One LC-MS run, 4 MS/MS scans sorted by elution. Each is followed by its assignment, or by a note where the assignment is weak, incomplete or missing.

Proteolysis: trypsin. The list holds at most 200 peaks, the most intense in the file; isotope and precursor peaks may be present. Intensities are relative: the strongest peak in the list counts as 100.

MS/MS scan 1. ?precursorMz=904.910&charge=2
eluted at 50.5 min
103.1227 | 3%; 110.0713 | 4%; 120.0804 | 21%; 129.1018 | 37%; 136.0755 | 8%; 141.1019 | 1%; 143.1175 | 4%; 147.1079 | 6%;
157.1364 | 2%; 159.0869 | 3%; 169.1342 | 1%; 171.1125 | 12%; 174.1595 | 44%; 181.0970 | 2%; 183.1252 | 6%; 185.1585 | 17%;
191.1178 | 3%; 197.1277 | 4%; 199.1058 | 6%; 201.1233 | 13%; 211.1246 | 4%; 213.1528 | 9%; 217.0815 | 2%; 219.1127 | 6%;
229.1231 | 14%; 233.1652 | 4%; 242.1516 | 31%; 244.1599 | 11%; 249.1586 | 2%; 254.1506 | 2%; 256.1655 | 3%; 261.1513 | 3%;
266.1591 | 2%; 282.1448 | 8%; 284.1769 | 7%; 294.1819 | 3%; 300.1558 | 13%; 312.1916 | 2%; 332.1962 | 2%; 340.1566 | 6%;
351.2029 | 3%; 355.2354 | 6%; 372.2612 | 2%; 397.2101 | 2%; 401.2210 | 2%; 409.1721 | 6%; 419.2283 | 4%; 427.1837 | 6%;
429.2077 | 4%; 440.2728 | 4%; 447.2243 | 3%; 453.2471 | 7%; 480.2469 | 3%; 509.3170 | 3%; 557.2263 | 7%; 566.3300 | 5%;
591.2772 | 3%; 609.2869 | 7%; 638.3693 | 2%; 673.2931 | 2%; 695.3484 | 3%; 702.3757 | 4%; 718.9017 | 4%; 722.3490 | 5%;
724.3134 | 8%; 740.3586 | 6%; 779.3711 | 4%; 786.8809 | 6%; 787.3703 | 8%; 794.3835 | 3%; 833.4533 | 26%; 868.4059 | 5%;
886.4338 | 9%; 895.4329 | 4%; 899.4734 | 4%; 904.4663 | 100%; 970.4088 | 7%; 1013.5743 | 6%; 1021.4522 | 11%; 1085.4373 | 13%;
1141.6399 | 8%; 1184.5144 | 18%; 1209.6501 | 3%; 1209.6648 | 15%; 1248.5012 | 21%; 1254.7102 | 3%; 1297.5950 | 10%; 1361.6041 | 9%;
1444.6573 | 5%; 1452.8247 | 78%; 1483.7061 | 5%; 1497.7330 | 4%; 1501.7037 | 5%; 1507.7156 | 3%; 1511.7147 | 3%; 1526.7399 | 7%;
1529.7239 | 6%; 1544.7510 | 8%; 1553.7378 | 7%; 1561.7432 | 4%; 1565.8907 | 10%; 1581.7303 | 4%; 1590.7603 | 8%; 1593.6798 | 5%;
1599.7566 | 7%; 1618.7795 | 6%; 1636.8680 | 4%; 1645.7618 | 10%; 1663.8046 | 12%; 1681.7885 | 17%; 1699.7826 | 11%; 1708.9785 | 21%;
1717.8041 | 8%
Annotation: 294.18: y_2 +FK; 351.20: y_3 +G; 480.25: y_4 +E; 609.29: y_5 +E; 724.31: y_6 +D; 970.41: y_8 +M[Oxidation]V; 1085.44: y_9 +D; 1248.50: y_10 +Y; 1361.60: y_11 +L; 300.16: b_3 +EVA; 447.22: b_4 +F; 129.10: y_1-H2O; 591.28: y_5-H2O; 1021.45: y_9-CH4SO; 1184.51: y_10-CH4SO; 1297.60: y_11-CH4SO; 1444.66: y_12-CH4SO; 282.14: b_3-H2O; 429.21: b_4-H2O; 201.12: a_2; 419.23: a_4; 120.08: imm F; 136.08: imm Y
Matches:
  EVAFLYDM[Oxidation]VDEEGFK via the M+1 peak, 0.99

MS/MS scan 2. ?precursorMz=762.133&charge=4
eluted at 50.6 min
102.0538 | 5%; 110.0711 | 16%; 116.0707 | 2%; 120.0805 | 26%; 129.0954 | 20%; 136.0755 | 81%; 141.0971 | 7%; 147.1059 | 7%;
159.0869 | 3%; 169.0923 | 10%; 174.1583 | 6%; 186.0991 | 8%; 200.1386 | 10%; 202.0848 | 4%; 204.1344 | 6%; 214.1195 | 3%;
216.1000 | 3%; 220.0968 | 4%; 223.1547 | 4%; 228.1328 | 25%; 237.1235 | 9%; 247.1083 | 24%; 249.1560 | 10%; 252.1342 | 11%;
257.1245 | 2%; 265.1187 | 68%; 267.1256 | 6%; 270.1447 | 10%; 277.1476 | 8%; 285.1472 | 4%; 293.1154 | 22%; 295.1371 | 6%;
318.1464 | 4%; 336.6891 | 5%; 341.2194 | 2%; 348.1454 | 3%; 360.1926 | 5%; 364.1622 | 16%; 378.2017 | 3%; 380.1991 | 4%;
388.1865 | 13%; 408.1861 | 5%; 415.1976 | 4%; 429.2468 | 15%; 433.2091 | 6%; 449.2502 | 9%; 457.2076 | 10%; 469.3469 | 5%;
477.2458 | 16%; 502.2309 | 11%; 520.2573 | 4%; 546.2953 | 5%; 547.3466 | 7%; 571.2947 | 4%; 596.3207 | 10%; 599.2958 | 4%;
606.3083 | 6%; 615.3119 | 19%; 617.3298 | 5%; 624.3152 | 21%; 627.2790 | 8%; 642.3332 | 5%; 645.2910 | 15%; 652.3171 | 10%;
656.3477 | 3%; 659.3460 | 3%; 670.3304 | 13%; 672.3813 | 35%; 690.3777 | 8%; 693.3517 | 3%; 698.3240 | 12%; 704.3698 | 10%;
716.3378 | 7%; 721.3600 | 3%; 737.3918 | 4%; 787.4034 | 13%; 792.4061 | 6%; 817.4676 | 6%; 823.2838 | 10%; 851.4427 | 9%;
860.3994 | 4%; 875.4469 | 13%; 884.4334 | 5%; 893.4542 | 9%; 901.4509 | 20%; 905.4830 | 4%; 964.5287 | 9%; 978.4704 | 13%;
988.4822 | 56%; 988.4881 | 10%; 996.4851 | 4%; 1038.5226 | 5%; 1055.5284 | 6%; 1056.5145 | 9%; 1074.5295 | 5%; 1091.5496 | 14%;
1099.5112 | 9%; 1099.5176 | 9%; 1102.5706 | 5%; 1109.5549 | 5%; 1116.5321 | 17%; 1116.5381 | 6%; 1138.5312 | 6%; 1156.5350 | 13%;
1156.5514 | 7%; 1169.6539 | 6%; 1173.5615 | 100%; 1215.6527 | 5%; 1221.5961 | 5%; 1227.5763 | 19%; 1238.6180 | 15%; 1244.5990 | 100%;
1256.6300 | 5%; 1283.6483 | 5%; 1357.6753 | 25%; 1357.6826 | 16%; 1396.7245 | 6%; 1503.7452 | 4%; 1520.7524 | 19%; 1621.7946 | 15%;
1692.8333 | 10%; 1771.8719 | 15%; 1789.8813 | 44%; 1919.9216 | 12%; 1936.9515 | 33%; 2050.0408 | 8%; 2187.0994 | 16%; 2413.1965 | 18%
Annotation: 204.13: y_2 +GK; 901.45: y_8; 988.48: y_9 +S; 1116.54: y_10 +Q; 1173.56: y_11 +G; 1244.60: y_12 +A; 1357.68: y_13 +L; 1520.75: y_14 +Y; 1621.79: y_15 +T; 1692.83: y_16 +A; 1789.88: y_17 +P; 1936.95: y_18 +F; 2050.04: y_19 +I; 2187.10: y_20 +H; 2413.20: y_22 +PE; 293.12: b_2 +EY; 996.49: b_8; 1109.55: b_9 +I; 1256.63: b_10 +F; 1357.68: b_24(2+); 1099.51: y_10-NH3; 1156.54: y_11-NH3; 1227.58: y_12-NH3; 1771.87: y_17-H2O; 1919.92: y_18-NH3; 388.19: b_3-H2O; 502.23: b_4-H2O; 615.31: b_5-H2O; 978.47: b_8-H2O; 1091.55: b_9-H2O; 1238.62: b_10-H2O; 102.05: a_1; 265.12: a_2; 378.20: a_3; 200.14: internal LN-CO; 216.10: internal QS; 228.13: internal LN; 252.13: internal PAT-H2O; 257.12: internal AGQ; 270.14: internal PAT; 341.22: internal LNL; 364.16: internal PEH; 429.25: internal IFPA; 433.21: internal PATY; 477.25: internal LPEH; 546.30: internal PATYL; 617.33: internal PATYLA; 624.32: internal PEHIF; 110.07: imm H; 120.08: imm F; 136.08: imm Y
Matches:
  EYLNLPEHIFPATYLAGQSGDQRP[Oxidation]QGK, 0.35

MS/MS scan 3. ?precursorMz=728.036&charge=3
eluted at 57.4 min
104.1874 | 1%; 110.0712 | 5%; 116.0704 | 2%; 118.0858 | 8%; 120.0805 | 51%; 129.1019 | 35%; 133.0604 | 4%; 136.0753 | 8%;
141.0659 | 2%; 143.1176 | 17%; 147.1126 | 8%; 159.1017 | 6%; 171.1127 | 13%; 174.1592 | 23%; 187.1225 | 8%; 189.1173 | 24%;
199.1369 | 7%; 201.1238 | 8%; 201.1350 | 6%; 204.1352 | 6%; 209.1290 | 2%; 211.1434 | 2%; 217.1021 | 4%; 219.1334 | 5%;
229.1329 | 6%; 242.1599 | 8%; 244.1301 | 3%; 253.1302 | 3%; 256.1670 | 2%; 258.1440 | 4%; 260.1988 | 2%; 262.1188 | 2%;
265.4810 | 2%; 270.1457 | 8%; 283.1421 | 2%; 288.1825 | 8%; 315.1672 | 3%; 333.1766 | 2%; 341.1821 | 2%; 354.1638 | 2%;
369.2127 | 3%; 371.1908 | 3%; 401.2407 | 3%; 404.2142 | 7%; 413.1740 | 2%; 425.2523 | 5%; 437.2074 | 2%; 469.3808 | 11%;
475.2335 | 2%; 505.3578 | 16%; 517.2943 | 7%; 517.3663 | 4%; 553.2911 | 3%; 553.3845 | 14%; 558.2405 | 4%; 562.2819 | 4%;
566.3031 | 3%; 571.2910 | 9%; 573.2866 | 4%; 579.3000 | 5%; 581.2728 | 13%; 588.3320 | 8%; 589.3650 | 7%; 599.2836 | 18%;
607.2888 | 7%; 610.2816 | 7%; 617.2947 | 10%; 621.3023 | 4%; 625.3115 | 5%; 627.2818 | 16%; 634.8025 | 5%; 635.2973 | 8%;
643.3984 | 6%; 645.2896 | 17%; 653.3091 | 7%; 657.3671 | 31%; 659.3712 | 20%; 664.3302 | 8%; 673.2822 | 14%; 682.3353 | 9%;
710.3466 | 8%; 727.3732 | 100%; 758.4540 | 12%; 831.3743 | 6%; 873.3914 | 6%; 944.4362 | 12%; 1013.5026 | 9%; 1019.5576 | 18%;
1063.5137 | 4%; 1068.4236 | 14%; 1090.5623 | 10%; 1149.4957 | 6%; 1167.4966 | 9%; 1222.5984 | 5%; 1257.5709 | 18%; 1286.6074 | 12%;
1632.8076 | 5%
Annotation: 147.11: y_1 +K; 204.14: y_2 +G; 333.18: y_3 +E; 404.21: y_4 +A; 517.29: y_5 +L; 588.33: y_6 +A; 659.37: y_7 +A; 758.45: y_8 +V; 1019.56: y_11 +GGF; 573.29: b_5; 873.39: b_9; 437.21: b_9(2+); 944.44: b_10 +A; 610.28: b_13(2+) +FAG; 129.10: y_1-H2O; 315.17: y_3-H2O; 256.17: internal AAL; 262.12: internal GGF; 371.19: internal LAEG; 120.08: imm F
Matches:
  IKDTN[Deamidated]GAGDAFAGGFVAALAEGK via the M+1 peak, 0.90

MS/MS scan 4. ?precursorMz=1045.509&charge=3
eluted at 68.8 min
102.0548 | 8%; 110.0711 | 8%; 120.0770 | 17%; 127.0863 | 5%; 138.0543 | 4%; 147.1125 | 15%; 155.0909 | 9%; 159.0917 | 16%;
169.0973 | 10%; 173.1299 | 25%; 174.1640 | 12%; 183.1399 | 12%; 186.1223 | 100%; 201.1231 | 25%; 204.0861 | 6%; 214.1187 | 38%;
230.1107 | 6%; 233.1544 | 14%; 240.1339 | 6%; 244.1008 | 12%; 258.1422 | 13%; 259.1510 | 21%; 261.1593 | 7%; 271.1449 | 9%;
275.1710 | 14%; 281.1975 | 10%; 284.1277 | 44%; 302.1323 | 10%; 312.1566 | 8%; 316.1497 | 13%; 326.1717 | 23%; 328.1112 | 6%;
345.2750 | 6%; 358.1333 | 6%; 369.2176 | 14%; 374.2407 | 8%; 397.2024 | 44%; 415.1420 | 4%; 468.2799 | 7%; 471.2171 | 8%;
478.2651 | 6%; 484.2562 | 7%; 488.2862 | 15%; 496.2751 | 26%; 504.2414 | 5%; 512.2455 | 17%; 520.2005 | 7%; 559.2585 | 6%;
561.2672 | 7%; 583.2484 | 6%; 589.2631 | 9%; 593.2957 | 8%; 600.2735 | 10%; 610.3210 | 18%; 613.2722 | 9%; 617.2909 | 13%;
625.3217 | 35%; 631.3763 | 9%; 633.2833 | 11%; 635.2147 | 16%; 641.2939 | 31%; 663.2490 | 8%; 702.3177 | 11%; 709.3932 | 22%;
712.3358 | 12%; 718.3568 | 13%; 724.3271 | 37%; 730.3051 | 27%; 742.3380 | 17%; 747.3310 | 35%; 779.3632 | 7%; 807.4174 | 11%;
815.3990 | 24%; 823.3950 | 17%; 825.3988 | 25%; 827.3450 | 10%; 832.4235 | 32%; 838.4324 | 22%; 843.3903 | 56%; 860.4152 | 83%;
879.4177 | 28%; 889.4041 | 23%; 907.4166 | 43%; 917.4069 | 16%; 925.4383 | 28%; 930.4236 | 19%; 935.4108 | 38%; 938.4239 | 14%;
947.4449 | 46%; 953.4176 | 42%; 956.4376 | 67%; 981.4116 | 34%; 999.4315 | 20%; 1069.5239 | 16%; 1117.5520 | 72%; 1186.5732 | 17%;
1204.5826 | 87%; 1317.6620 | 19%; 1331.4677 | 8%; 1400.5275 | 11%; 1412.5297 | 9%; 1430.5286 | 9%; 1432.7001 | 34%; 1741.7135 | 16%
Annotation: 147.11: y_1 +K; 275.17: y_2 +Q; 374.24: y_3 +V; 488.29: y_4 +N; 832.42: y_7 +NTE; 947.44: y_8 +D; 1117.55: y_10 +GL; 1204.58: y_11 +S; 1317.66: y_12 +I; 1432.70: y_13 +D; 261.16: b_2 +IF; 504.24: b_4 +EN; 633.28: b_5 +E; 747.33: b_6 +N; 860.42: b_7 +I; 258.14: y_2-NH3; 815.40: y_7-NH3; 930.42: y_8-NH3; 1186.57: y_11-H2O; 730.31: b_6-NH3; 843.39: b_7-NH3; 316.15: internal TVD; 326.17: internal PID; 358.13: internal NEN; 471.22: internal NENI; 520.20: internal FENE; 641.29: internal PIDWE; 742.34: internal PIDWET; 102.05: imm E; 159.09: imm W
Matches:
  IFENENIPIDWETVDISGLDNTENVQK via the M+2 peak, 0.99